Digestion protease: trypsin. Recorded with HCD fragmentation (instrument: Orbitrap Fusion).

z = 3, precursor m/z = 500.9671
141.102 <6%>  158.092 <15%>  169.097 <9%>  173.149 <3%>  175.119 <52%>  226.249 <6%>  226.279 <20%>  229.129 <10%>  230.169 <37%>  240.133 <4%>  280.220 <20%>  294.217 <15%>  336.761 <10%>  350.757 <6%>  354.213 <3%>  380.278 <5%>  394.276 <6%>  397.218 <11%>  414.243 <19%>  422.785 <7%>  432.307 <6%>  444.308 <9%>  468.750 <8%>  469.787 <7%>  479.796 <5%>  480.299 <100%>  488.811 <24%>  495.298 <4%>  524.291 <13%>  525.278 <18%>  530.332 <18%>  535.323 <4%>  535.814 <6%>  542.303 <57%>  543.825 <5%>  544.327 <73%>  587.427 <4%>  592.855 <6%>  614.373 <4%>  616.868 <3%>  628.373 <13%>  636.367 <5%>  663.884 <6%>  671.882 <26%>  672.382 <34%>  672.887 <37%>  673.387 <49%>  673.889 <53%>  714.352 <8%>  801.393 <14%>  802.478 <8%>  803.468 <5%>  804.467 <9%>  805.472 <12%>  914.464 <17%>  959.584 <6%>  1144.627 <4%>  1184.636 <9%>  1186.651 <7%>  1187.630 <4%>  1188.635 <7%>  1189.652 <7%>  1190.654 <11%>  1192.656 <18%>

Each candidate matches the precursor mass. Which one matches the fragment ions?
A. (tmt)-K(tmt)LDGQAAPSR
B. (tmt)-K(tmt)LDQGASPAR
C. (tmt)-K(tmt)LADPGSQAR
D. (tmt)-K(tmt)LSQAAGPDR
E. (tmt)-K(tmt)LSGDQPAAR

Answer: E, (tmt)-K(tmt)LSGDQPAAR.

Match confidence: very strong
Interpreted peaks:
141.10	internal PA-CO
158.09	y(1)-NH3
169.10	internal PA
175.12	y(1)
229.13	y(2)-NH3
230.17	tag ion
240.13	internal PAA
294.22	b(1)(2+)
350.76	b(2)(2+)
394.28	b(3)(2+)
397.22	y(4)-NH3
414.24	y(4)
422.79	b(4)(2+)
480.30	b(5)(2+)
495.30	precursor-NH3(3+)
525.28	y(5)-NH3
535.32	b(6)-H2O(2+)
535.81	b(6)-NH3(2+)
542.30	y(5)
544.33	b(6)(2+)
587.43	b(1)
592.86	b(7)(2+)
628.37	b(8)(2+)
663.88	b(9)(2+)
714.35	y(7)
914.46	y(9)
959.58	b(5)